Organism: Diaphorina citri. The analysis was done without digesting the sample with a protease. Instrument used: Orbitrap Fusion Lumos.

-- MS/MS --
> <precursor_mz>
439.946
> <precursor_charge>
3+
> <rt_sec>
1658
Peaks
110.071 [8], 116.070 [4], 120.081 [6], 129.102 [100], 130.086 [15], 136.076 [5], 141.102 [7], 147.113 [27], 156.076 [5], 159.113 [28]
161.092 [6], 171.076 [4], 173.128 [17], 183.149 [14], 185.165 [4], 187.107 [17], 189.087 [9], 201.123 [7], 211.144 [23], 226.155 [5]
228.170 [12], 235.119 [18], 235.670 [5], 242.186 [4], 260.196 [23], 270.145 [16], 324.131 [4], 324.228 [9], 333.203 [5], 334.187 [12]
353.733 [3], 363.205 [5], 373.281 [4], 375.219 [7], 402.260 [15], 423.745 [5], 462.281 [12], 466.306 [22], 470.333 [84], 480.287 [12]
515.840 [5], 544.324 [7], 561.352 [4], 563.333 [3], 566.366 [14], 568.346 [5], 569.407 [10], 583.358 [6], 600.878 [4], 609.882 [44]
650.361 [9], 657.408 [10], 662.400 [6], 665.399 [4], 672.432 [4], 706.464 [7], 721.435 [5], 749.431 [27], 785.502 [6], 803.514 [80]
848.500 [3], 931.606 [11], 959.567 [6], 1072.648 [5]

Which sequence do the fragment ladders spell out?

The uncharged mass of the precursor at m/z 439.946 (3+) is 1316.816 Da.

y series (read from the C-terminus; start 19.018, water plus a proton):
y1 147.113: +128.095 = K
y2 260.196: +113.083 = L/I
y3 373.281: +113.085 = L/I
y4 470.333: +97.052 = P
y5 569.407: +99.074 = V
y6 706.464: +137.057 = H
y7 803.514: +97.050 = P
y8 931.606: +128.092 = K
Spacing between the final y ion and MH+: 386.22 = residues not identified by this step

We read the b series from the N-terminus, starting from a proton (1.007):
b2 187.107: +186.100 = possibly S + V (order not shown)
b? 749.431: +562.324 = residues not identified by this step
b? 848.500: +99.069 = V

Given the precursor mass, the b ion at 187.107 and the y ion at 931.606 break bonds that are 200.12 apart: possibly L/I + S, or T + V (order not shown)

From these steps alone: {186.100}{200.12}KPHVPLLK. I and L are not distinguished.

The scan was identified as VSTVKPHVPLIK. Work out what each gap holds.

Gap 186.100 -> VS (186.100)
Gap 200.12 -> TV (200.116)
Its calculated mass is 1316.818 Da, and the precursor gives 1316.816.

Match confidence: 99%
Peak assignments: 129.102 = y1-H2O, 470.333 = y4, 803.514 = y7, 609.882 = y11 2+, 159.113 = a2, 749.431 = b7, 147.113 = y1, 260.196 = y2, 211.144 = int. PL, 466.306 = y8 2+, 235.119 = int. PH, 173.128 = int. TV-CO, 187.107 = b2, 270.145 = b3-H2O, 402.260 = y7 2+, 130.086 = y1-NH3, 183.149 = int. PL-CO, 566.366 = y10 2+, 228.170 = int. VK, 462.281 = int. VKPH, 334.187 = int. PHV, 931.606 = y8, 569.407 = y5, 657.408 = int. PHVPLI, 324.228 = int. PLI, 189.087 = int. ST, 110.071 = immonium H, 706.464 = y6, 375.219 = b7 2+, 201.123 = int. TV, 544.324 = int. PHVPL, 161.092 = int. ST-CO, 235.670 = y4 2+, 515.840 = y9 2+, 721.435 = a7, 226.155 = int. KP, 373.281 = y3, 171.076 = int. ST-H2O, 242.186 = y2-H2O, 600.878 = y11-H2O 2+, 353.733 = y6 2+, 848.500 = b8